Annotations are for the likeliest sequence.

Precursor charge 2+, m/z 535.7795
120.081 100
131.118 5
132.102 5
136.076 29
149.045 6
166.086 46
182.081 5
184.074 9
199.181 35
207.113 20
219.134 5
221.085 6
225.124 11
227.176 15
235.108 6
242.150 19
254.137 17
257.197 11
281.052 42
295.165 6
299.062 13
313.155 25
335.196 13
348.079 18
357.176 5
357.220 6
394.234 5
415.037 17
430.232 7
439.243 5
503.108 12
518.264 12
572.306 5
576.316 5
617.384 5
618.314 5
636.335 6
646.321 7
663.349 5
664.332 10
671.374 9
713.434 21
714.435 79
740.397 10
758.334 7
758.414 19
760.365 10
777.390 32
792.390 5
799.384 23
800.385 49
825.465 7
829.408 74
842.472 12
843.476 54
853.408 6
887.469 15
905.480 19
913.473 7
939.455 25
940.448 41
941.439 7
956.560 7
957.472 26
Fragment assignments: 120.081 imm F, 166.086 y1, 225.124 b2-NH3, 242.150 b2, 313.155 y2, 357.176 b3, 430.232 int(DKSV), 572.306 b5, 671.374 b6, 740.397 b7-H2O, 758.414 b7, 829.408 y7, 887.469 b8-H2O, 905.480 b8, 939.455 y8-H2O, 940.448 y8-NH3, 957.472 y8
Leading candidate: IQDKSVSFF
Match probability: 99%
Modifications: none | Formula: C50H75N11O15 | Calculated mass: 1069.5444 Da | Source protein: Elongator complex protein 6 (ELP6, Q0PNE2) | Position in protein: 249-257 | Organism: Homo sapiens | Residues whose order the peaks leave open: K4-S5

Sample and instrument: Sample: Homo sapiens. Recorded for this sample: material: primary tumor tissue (colon); clinical group: mucinous adenocarcinoma; extract: HLA class I peptides (W6/32 immunoprecipitation). The experiment did not involve protease digestion of the sample. MS/MS acquired on Orbitrap Ascend.